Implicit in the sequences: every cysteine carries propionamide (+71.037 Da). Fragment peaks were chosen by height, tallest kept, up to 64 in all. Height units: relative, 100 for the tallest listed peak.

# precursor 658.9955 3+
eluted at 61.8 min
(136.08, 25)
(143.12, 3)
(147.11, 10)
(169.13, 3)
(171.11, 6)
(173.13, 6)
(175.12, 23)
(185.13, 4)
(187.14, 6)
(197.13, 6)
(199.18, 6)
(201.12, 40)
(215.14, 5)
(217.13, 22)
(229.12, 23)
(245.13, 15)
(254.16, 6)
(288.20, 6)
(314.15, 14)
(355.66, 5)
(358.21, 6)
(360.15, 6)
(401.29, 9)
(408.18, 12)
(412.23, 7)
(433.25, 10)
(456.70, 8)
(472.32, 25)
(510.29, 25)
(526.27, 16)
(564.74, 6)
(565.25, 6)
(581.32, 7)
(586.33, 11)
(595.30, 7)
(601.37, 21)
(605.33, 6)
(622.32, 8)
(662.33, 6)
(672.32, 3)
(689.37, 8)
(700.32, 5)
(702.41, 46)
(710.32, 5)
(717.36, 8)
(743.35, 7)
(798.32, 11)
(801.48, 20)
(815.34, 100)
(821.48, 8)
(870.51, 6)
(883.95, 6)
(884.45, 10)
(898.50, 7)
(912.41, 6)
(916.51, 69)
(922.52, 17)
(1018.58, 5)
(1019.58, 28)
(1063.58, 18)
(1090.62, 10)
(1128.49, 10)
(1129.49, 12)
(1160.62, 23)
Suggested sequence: RPSANCDPFS(fo)VTEALIR
Estimated confidence: probable
Theoretical neutral mass: 1973.9629 Da; Precursor error: +0.9 ppm; Share of listed intensity explained: 60%; Bonds covered: 14 of 16; Measured neutral mass: 1973.965 Da; Residues whose order the peaks leave open: R1-P2, S3-A4
Fragment matches: 815.34 [b(7)], 916.51 [y(8)], 702.41 [y(6)], 201.12 [internal-VT], 472.32 [y(4)], 175.12 [y(1)], 1160.62 [y(10)], 217.13 [internal-PF-CO], 601.37 [y(5)], 801.48 [y(7)], 1063.58 [y(9)], 526.27 [b(5)], 245.13 [internal-PF], 408.18 [b(7)(2+)], 798.32 [b(7)-NH3], 401.29 [y(3)], 456.70 [b(8)(2+)], 898.50 [y(8)-H2O], 412.23 [b(4)], 254.16 [b(2)], 173.13 [internal-VT-CO], 360.15 [internal-DPF], 288.20 [y(2)], 700.32 [b(6)], 185.13 [internal-AL], 672.32 [a(6)]

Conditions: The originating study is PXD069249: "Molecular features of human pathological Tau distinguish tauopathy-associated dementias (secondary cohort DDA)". Sample species: Homo sapiens. Experimental condition: material: brain tissue, Brodmann area 39; extract: sarkosyl-insoluble fraction; clinical group: progressive supranuclear palsy. Cleaved with trypsin. How were the spectra acquired? On Q Exactive HF, using HCD.